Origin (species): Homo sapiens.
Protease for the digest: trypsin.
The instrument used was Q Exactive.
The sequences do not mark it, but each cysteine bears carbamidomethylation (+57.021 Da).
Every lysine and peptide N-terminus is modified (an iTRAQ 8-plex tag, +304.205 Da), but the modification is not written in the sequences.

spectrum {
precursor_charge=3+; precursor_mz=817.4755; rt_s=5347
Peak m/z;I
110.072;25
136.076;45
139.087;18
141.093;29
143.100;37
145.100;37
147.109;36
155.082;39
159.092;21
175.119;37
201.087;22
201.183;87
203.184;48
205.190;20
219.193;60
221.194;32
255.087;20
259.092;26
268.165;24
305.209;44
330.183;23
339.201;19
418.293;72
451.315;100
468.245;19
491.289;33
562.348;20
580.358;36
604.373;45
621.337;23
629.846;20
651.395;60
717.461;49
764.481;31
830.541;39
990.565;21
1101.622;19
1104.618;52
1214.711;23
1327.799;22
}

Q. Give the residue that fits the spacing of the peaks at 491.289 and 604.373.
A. The gap is 113.084, which matches leucine or isoleucine (L/I), residue mass 113.084.

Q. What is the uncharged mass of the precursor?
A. Neutral mass = 3 × (m/z − 1.00728) = 2449.405 Da.

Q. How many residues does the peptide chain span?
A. Length: 16 residues.

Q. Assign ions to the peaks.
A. {"451.315": "y1", "1104.618": "b6", "717.461": "b3", "604.373": "b2", "305.209": "whole tag", "830.541": "b4", "580.358": "y2", "491.289": "b1", "268.165": "int(PGL)", "990.565": "b5", "159.092": "Imm-W", "562.348": "y2-H2O", "339.201": "int(PGLA)"}

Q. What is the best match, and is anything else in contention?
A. WLLLCNPGLADTIVEK (0.90)

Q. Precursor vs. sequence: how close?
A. From the calculated m/z, 817.4694, an error of +7.4 ppm follows.